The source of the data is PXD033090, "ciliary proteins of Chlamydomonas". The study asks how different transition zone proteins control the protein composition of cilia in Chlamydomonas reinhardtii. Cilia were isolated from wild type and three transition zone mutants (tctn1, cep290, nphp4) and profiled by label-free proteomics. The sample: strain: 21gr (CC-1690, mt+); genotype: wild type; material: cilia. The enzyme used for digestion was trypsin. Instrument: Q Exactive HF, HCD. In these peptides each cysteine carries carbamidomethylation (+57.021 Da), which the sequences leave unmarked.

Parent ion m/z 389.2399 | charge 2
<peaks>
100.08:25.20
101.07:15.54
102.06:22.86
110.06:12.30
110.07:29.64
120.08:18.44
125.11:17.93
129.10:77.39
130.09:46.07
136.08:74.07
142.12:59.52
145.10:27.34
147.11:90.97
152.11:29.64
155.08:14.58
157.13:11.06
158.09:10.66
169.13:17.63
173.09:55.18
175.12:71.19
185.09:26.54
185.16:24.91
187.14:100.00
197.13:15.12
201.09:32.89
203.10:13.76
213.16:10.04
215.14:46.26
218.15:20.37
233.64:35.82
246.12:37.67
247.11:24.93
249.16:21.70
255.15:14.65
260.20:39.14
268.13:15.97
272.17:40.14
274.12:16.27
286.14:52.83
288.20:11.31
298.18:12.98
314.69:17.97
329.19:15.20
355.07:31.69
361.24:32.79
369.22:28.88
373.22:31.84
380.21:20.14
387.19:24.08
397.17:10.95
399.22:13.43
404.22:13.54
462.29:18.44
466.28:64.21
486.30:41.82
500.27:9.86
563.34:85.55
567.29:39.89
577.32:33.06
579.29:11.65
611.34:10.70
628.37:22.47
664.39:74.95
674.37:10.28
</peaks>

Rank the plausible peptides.
LTTTTLK [near certain, 99%]

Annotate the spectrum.
147.11 (y1 +K); 260.20 (y2 +L); 361.24 (y3 +T); 462.29 (y4 +T); 563.34 (y5 +T); 664.39 (y6 +T); 215.14 (b2 +LT); 129.10 (y1-H2O); 130.09 (y1-NH3); 197.13 (b2-H2O); 298.18 (b3-H2O); 399.22 (b4-H2O); 500.27 (b5-H2O); 187.14 (a2)

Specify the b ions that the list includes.
b2.

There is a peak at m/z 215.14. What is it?
Assignment for m/z 215.14: b2, i.e. the first 2 residues (LT), charge 1+.

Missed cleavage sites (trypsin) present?
Missed cleavages: none.